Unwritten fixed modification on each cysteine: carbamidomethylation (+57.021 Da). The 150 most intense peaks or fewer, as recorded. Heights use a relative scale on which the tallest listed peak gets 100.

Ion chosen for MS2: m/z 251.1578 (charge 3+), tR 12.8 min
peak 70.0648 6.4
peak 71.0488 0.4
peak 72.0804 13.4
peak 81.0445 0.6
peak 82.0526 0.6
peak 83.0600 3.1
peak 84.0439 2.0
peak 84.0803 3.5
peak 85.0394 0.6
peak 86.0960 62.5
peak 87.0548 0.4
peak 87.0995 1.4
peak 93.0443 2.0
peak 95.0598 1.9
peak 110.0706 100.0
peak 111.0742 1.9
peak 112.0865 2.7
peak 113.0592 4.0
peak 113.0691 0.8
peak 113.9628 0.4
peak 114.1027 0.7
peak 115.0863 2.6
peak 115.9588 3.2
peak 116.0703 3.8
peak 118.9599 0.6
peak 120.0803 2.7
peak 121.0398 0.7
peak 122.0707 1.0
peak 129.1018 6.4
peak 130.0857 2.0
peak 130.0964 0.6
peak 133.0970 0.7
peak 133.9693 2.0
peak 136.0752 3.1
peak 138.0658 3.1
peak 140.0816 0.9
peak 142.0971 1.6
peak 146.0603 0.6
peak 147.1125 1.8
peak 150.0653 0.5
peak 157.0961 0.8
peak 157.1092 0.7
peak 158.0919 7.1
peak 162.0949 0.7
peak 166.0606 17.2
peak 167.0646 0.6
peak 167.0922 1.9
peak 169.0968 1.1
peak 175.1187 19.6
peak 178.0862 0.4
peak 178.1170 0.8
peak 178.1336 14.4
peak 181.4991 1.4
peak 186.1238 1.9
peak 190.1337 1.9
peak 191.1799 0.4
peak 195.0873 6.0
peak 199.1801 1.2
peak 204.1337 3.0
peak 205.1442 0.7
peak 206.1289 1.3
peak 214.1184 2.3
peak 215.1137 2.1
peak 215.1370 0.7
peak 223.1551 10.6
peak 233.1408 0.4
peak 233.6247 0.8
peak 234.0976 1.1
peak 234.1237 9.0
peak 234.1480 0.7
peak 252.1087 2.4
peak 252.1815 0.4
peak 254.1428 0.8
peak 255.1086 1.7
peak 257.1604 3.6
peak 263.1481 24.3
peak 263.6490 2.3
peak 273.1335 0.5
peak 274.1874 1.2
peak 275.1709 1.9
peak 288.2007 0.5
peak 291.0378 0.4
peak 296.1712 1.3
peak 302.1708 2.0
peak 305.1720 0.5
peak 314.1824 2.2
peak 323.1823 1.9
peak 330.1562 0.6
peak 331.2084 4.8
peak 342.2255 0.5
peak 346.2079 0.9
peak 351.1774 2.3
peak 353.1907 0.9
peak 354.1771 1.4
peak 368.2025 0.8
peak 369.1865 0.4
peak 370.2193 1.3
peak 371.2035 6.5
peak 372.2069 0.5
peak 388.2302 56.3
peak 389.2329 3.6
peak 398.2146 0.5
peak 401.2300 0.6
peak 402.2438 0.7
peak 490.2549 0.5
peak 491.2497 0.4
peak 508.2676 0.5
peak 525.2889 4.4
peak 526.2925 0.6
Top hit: LIHGGVR
Probability correct: 99%
Could also be: n/a
Mods: none
Theoretical neutral mass: 750.4501 Da
Error: +2.0 ppm
Bonds covered: 5 of 6
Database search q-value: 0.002
From protein: Glycerol-3-phosphate dehydrogenase (TGME49_263730, S8GML9)
Location: 116-122
Species: Toxoplasma gondii
Residues whose order the peaks leave open: none
Peaks accounted for: V immonium at 72.0804, L/I immonium at 86.0960, L/I immonium iso1 at 87.0995, H immonium at 110.0706, H immonium iso1 at 111.0742, R-NH3 immonium at 112.0865, internal-GV-CO at 129.1018, internal-GV at 157.0961, y1-H2O at 157.1092, y1-NH3 at 158.0919, internal-HG-CO at 167.0922, y1 at 175.1187, internal-HG at 195.0873, a2 at 199.1801, internal-GGV at 214.1184, internal-HGG at 252.1087, y2-NH3 at 257.1604, y5++ at 263.1481, y5++ iso1 at 263.6490, y2 at 274.1874, y3-NH3 at 314.1824, y3 at 331.2084, internal-HGGV at 351.1774, y4-H2O at 370.2193, y4-NH3 at 371.2035, y4-NH3 iso1 at 372.2069, y4 at 388.2302, y4 iso1 at 389.2329, y5-NH3 at 508.2676, y5 at 525.2889, y5 iso1 at 526.2925

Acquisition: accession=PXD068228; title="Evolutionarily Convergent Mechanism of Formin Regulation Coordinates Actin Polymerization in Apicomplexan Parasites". Sample: Toxoplasma gondii ME49. Recorded for this sample: strain: ME49; extract: in-gel tryptic digest. Cleavage enzyme: trypsin. The mass spectrometer used for acquisition was Orbitrap Eclipse.